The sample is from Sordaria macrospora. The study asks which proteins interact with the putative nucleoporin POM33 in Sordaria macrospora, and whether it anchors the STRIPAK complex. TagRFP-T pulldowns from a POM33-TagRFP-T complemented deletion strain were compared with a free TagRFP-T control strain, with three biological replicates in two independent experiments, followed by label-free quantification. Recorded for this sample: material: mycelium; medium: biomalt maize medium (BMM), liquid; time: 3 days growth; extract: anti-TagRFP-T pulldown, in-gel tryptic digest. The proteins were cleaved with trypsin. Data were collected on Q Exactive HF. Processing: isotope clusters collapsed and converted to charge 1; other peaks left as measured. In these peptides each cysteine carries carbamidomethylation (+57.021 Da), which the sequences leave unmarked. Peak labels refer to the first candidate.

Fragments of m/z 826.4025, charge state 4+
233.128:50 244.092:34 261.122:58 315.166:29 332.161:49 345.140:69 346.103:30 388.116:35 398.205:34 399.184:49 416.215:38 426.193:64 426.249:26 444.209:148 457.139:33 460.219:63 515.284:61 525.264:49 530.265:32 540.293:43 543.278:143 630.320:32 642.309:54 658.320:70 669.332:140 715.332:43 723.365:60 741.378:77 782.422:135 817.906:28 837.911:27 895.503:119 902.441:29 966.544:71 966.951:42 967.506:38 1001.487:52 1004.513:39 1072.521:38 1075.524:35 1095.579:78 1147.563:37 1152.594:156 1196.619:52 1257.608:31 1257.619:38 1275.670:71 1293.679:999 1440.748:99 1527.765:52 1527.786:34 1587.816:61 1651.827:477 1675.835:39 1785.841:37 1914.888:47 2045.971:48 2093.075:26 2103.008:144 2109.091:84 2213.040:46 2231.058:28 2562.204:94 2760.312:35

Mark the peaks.
426.249  y4
540.293  y5 +N
669.332  y6 +E
782.422  y7 +I
895.503  y8 +L
966.544  y9 +A
1095.579  y10 +E
1196.619  y11 +T
1293.679  y12 +P
1440.748  y13 +F
1527.786  y14 +S
837.911  y15++ +M[+15.9949]
902.441  y16++ +E
966.951  y17++ +E
2045.971  y18 +L
2103.008  y19 +G
2231.058  y20 +Q
2562.204  y23 +PYA
2760.312  y25 +PT
444.209  b5
543.278  b6 +V
741.378  b8 +PT
1001.487  b10 +PY
1072.521  b11 +A
1257.608  b13 +QG
1275.670  y12-H2O
1785.841  y16-H2O
1914.888  y17-H2O
2213.040  y20-H2O
426.193  b5-H2O
525.264  b6-H2O
723.365  b8-H2O
416.215  a5
515.284  a6
233.128  int. PY-CO
244.092  int. EN
261.122  int. PY
332.161  int. PYA
345.140  int. TGAD
399.184  int. PTEA
460.219  int. PYAQ
530.265  int. PTPYA
630.320  int. PYAQGL
658.320  int. PTPYAQ

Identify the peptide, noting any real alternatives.
VTGADVPTPYAQGLEEM[+15.9949]SFPTEALIENHAAK 0.99

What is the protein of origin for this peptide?
Pyruvate dehydrogenase E1 component subunit beta (SMACR_01215, A0A8S8ZN94), residues 344 to 374.